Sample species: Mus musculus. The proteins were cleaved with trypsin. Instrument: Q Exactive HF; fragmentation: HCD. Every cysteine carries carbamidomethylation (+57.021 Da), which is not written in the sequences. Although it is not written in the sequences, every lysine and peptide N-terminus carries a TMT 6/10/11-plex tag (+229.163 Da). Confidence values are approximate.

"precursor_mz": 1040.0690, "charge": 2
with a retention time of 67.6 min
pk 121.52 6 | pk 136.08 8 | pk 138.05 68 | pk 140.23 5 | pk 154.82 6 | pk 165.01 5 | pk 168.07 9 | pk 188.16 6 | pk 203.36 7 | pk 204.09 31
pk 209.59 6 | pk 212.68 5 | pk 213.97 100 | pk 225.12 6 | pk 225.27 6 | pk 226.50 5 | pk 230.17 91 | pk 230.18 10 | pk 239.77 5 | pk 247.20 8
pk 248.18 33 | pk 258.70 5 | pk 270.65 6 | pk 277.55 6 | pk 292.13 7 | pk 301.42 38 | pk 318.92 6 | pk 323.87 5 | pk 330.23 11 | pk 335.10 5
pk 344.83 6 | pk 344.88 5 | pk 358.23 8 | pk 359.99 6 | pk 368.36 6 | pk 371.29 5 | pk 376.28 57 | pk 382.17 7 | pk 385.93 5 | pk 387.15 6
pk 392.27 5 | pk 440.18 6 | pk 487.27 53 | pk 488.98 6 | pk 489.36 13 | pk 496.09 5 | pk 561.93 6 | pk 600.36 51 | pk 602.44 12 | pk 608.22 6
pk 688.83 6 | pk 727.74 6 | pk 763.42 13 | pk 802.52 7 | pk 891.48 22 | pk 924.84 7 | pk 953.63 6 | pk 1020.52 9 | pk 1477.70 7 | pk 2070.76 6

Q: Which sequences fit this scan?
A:
* QELYQEEQAEIIK	secure

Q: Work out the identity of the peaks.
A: 136.08 is immonium Y; 230.17 is intact tag; 330.23 is a1; 358.23 is b1; 376.28 is y1; 387.15 is int. QEE; 487.27 is b2; 489.36 is y2; 600.36 is b3; 602.44 is y3; 763.42 is b4; 802.52 is y5; 891.48 is b5; 1020.52 is b6; 1477.70 is b10

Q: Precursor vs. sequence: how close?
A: Taking 1040.0723 as the calculated m/z, the error equals -3.2 ppm.